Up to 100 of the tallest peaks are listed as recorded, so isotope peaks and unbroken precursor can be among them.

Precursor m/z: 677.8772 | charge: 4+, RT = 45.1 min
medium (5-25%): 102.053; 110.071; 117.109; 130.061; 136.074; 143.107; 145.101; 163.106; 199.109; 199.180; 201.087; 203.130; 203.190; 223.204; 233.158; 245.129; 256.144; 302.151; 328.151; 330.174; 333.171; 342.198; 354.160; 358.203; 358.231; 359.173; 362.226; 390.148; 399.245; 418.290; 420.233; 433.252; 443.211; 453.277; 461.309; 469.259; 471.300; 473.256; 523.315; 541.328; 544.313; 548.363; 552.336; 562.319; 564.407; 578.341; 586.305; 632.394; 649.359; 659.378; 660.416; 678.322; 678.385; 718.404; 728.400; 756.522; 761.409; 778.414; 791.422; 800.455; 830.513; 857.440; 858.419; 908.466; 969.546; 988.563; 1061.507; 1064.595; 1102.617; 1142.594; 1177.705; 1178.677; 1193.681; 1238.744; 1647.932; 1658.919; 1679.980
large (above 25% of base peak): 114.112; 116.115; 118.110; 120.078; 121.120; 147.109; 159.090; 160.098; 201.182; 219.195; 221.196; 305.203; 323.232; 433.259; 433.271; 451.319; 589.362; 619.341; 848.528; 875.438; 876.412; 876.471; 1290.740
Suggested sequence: (itraq8)-QPESEWPFLIITDHFLK(itraq8)
Est. probability: 99%
Could also be: nothing close
Elemental formula: C115[13C]14H194N28[15N]2O33
Share of listed intensity explained: 32%
Protein: Ataxin-10 (ATXN10, A0ABI7Y334)
Residues: 210-226
Assignments: 451.32 -> y1+, 564.41 -> y2+, 848.53 -> y4+, 1064.60 -> y6+, 1177.71 -> y7+, 433.27 -> b1+, 659.38 -> b3+, 875.44 -> b5+, 1061.51 -> b6+, 830.51 -> y4-H2O+, 728.40 -> b4-H2O+, 857.44 -> b5-H2O+, 858.42 -> b5-NH3+, 471.30 -> internal PFLI, 110.07 -> immonium H, 159.09 -> immonium W, 114.11 -> tag reporter, 116.12 -> tag reporter, 117.11 -> tag reporter, 118.11 -> tag reporter, 121.12 -> tag reporter

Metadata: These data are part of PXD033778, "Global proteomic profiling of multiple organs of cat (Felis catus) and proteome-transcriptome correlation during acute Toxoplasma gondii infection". The sample was sourced from Felis catus. Experimental condition: time: 7 days post-infection. The peptides come from proteins digested with trypsin. These spectra were measured on TripleTOF 5600.